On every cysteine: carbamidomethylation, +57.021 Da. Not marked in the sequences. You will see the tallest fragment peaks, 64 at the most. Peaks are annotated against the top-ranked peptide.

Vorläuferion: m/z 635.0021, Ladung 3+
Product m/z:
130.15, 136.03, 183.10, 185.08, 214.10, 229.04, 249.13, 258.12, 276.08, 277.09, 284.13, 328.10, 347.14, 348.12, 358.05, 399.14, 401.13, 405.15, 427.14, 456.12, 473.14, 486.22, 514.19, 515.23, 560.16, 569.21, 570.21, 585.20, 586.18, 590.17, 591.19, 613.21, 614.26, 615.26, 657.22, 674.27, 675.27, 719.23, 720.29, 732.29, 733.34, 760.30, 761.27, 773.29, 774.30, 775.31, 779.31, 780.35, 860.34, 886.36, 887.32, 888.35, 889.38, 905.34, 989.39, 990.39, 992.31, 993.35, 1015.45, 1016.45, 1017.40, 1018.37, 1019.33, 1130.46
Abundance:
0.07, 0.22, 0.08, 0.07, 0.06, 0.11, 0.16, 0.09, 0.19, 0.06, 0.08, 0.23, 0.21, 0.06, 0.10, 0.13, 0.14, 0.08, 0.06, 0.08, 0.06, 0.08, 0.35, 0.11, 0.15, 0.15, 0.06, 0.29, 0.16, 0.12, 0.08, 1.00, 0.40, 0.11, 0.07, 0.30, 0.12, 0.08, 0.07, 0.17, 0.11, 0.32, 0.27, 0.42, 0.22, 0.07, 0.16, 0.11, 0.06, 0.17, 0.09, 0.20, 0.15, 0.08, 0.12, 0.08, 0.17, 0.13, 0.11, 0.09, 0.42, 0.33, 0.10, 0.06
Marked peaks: y2 at 276.08; y3 at 347.14; y5 at 560.16; y6 at 674.27; y7 at 773.29; y8 at 886.36; y9 at 1015.45; b3 at 401.13; b4 at 514.19; b5 at 613.21; b6 at 760.30; b7 at 888.35; b8 at 1017.40; b9 at 1130.46; b13^2 at 779.31; y6-NH3 at 657.22; a4 at 486.22; a5 at 585.20; a6 at 732.29; a7 at 860.34; y2-H2O or b4^2 at 258.12; b4 iso1 at 515.23; b5 iso1 at 614.26; y6 iso1 at 675.27; y7 iso1 at 774.30; y8 iso1 at 887.32; y9 iso1 at 1016.45; b8 iso1 at 1018.37
Candidate sequences:
1) RDEIVFQEIVNNVAEK - 99%
Mods: none
Chemical formula: C83H135N23O28
Share of listed intensity explained: 62%
Backbone bonds with an ion: 11 of 15
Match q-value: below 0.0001
From protein: Exoribonuclease II (Tery_3730, Q10Y88)
Protein's organism: Trichodesmium erythraeum
Residues the ladder does not order: R1-E3, N12-V13, E15-K16

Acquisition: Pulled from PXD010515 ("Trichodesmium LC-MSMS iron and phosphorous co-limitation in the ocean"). The sample originates from Trichodesmium erythraeum IMS101. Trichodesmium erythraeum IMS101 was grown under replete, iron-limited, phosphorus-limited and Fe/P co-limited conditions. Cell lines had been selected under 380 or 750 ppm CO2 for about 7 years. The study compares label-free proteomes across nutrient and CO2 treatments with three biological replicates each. Sample conditions: strain: IMS101. The protease here was trypsin. Tandem mass spectra were obtained on Orbitrap Fusion. MS2 resolution: low (0.5 m/z tolerance).